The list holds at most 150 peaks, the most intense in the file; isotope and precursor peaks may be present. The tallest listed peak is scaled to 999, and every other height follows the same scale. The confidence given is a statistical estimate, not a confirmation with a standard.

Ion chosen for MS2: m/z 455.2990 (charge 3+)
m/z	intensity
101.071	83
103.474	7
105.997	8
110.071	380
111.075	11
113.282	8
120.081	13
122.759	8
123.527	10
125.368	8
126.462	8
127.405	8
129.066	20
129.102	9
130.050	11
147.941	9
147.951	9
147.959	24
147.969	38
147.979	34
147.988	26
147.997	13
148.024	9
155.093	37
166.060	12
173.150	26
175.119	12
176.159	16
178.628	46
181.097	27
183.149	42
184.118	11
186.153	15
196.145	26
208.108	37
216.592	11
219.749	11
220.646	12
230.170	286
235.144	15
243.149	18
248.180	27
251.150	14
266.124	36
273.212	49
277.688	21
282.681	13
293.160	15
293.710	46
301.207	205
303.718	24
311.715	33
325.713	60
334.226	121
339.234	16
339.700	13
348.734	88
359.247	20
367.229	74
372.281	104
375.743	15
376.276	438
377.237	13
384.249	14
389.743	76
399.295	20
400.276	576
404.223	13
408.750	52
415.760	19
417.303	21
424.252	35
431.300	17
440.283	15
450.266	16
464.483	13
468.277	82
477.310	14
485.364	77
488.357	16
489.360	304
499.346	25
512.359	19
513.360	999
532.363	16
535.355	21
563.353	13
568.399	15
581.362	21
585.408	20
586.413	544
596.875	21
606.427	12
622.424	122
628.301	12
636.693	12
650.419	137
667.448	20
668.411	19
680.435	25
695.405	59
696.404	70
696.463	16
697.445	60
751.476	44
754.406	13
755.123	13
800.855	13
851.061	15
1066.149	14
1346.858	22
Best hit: [+229.1629]-AVLHQPLK[+229.1629]
Confidence: 99%
Elemental formula: C58[13C]8H112N14[15N]2O14 | Bond coverage: 7 of 7 | Protein match: SEC24 homolog D, COPII coat complex component (SEC24D, A0A8C0TVC4) | Organism: Canis lupus | Stretches of unproven order: none
Peak identities:
m/z 513.360: b3
m/z 400.276: b2
m/z 586.413: y3
m/z 376.276: y1
m/z 110.071: imm H
m/z 489.360: y2
m/z 230.170: intact tag
m/z 301.207: b1
m/z 650.419: b4
m/z 622.424: a4
m/z 372.281: a2
m/z 101.071: imm Q
m/z 485.364: a3
m/z 389.743: b5++
m/z 325.713: b4++
m/z 697.445: y4-NH3
m/z 273.212: a1
m/z 293.710: y3++
m/z 266.124: internal HQ
m/z 359.247: y1-NH3
m/z 696.463: y4-H2O
m/z 568.399: y3-H2O
m/z 251.150: internal LH
m/z 111.075: imm H isotope

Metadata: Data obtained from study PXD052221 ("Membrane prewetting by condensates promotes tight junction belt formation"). Species sampled: Canis lupus familiaris. Protease for the digest: trypsin. The instrument used was Orbitrap Fusion Lumos.